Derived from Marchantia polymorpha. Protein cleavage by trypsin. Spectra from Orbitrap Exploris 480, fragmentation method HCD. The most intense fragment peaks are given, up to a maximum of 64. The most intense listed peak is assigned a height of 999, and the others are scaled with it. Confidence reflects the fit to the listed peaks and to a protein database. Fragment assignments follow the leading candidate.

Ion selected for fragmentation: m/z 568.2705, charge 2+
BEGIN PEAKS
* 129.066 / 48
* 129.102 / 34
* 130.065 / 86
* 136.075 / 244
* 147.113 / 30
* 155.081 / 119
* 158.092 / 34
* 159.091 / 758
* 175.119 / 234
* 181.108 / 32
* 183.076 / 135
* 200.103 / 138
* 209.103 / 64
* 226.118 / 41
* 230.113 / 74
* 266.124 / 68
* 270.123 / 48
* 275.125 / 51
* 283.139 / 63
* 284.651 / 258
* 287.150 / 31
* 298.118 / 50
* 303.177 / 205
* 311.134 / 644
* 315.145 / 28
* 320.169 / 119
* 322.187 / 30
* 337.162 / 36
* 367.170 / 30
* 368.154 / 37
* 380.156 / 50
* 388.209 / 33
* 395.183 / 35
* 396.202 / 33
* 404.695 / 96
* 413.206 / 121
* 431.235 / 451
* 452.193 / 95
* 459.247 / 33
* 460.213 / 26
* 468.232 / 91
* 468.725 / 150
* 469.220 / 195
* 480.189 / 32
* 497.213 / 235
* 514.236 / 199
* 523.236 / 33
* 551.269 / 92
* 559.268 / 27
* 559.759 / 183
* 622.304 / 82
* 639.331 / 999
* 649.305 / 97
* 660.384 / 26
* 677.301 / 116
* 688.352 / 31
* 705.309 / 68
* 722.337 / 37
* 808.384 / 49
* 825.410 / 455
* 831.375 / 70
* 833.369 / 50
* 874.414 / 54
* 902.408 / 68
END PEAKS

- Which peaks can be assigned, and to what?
  a2 at 155.081 | y1-NH3 at 158.092 | immonium W at 159.091 | y1 at 175.119 | int. AH-CO at 181.108 | b2 at 183.076 | int. AQ at 200.103 | int. AH at 209.103 | int. HQ at 266.124 | a3 at 283.139 | y4++ at 284.651 | int. QW-CO at 287.150 | y2 at 303.177 | b3 at 311.134 | int. QW at 315.145 | y5++ at 320.169 | int. AHQ at 337.162 | int. WAH at 395.183 | y6-NH3++ at 404.695 | y6++ at 413.206 | y3 at 431.235 | y7-NH3++ at 468.725 | a4 at 469.220 | b4-NH3 at 480.189 | b4 at 497.213 | int. QWAH at 523.236 | y4-NH3 at 551.269 | parent-H2O++ at 559.268 | parent-NH3++ at 559.759 | y5-NH3 at 622.304 | y5 at 639.331 | b6 at 705.309 | y6-NH3 at 808.384 | y6 at 825.410 | b7 at 833.369

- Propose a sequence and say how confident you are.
  (-17.03)-QAQWAHQQR
Conf.: very high

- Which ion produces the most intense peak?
  m/z 639.331, ion y5, the last 5 residues (AHQQR), charge 1+.